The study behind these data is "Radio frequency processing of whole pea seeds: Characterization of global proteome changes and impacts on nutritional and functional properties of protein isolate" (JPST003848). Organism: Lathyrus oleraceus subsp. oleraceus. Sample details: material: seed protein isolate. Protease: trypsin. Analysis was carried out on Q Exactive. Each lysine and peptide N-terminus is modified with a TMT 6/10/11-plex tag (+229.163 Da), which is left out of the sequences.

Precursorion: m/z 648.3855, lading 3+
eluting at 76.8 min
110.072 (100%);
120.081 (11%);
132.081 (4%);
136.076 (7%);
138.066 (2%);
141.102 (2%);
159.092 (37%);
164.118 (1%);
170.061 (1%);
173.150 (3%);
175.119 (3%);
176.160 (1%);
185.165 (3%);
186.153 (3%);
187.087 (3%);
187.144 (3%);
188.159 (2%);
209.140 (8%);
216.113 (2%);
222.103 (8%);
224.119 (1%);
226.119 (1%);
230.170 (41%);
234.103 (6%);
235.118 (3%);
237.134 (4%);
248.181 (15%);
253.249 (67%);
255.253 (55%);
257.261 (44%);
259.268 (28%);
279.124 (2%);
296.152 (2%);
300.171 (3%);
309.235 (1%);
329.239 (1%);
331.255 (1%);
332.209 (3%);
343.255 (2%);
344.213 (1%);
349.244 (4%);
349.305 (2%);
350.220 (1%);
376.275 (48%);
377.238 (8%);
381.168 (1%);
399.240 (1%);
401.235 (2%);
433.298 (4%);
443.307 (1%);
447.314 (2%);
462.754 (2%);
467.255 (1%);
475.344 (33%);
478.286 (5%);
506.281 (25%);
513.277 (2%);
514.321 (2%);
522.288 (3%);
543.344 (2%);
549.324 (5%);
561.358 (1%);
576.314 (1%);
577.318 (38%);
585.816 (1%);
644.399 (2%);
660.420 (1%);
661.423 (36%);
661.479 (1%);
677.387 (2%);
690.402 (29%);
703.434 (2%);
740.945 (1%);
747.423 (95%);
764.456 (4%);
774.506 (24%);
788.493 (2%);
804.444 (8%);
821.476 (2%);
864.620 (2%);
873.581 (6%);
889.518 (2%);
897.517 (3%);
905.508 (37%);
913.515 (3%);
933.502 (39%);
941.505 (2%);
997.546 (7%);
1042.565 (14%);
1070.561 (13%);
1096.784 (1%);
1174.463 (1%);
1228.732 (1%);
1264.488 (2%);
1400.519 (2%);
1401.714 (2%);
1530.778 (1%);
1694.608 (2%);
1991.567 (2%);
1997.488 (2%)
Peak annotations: 110.072 -> immonium H | 747.423 -> b5 | 376.275 -> y1 | 230.170 -> cleaved tag | 933.502 -> b6 | 577.318 -> b3 | 905.508 -> a6 | 159.092 -> immonium W | 661.423 -> y3 | 475.344 -> y2 | 690.402 -> b4 | 506.281 -> b2 | 774.506 -> y4 | 1042.565 -> a7 | 1070.561 -> b7 | 120.081 -> immonium F | 209.140 -> internal HV-CO | 377.238 -> b1 | 873.581 -> y5 | 549.324 -> a3 | 478.286 -> a2 | 237.134 -> internal HV | 349.244 -> a1 | 300.171 -> internal IW | 644.399 -> y3-NH3 | 381.168 -> internal GWH | 576.314 -> b8-H2O++ | 399.240 -> internal VIW | 350.220 -> internal HVI
Proposed sequence: FEALGWHVIWVK (prob. 99%)
PTMs: only the fixed ones | Formula: C91[13C]8H145N19[15N]2O19 | Theoretical neutral mass: 1942.1235 Da | Observed mass: 1942.135 Da | Residues the ladder does not order: none